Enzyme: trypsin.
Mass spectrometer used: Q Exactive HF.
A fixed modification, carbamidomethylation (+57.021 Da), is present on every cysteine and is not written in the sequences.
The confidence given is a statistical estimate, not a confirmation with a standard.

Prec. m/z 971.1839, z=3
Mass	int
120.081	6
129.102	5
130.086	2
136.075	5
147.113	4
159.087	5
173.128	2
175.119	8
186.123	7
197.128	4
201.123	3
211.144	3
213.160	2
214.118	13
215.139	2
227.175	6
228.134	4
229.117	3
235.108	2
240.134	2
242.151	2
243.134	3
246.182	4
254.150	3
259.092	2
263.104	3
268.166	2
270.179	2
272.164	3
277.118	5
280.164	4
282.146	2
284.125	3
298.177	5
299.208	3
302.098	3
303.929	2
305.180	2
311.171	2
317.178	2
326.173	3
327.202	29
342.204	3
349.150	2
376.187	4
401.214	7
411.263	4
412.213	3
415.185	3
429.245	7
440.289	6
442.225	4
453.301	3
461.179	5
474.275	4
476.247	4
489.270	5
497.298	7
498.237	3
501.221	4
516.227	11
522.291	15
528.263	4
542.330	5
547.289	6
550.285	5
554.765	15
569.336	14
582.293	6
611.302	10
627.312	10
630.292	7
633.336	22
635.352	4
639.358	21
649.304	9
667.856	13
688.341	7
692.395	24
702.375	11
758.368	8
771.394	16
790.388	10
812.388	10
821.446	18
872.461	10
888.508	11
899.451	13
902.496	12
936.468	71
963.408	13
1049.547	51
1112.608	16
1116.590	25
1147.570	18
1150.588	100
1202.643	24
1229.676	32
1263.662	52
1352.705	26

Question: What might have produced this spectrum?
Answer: {"NVLIFDLGGGTFDVSLLTIDEGIFEVK": "99%"}

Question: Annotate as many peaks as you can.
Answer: 1150.588 -> y10; 936.468 -> y8; 1263.662 -> y11; 1049.547 -> y9; 327.202 -> b3; 692.395 -> y6; 821.446 -> y7; 522.291 -> y4; 569.336 -> b5-H2O; 214.118 -> b2; 702.375 -> b6; 186.123 -> a2; 120.081 -> immonium F; 227.175 -> int(LI); 440.289 -> b4; 129.102 -> y1-H2O; 277.118 -> int(FE); 489.270 -> int(LIFD); 376.187 -> int(IFD); 147.113 -> y1; 197.128 -> int(LT-H2O); 228.134 -> int(LGG); 246.182 -> y2; 201.123 -> int(SL); 415.185 -> int(IDEG); 263.104 -> int(FD); 229.117 -> int(DL); 302.098 -> int(DEG); 299.208 -> a3; 215.139 -> int(LT); 130.086 -> y1-NH3; 213.160 -> int(VL); 173.128 -> int(SL-CO); 235.108 -> int(FD-CO)

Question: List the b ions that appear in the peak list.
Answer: b2, b3, b4 and b6.

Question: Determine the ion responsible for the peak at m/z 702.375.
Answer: Ion: b6. m/z: 702.375. Corresponds to the first 6 residues (NVLIFD), charge 1+.

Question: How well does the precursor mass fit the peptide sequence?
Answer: The mass error is +1.1 ppm, as the calculated m/z is 971.1828.

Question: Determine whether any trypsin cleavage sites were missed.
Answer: Count: 0.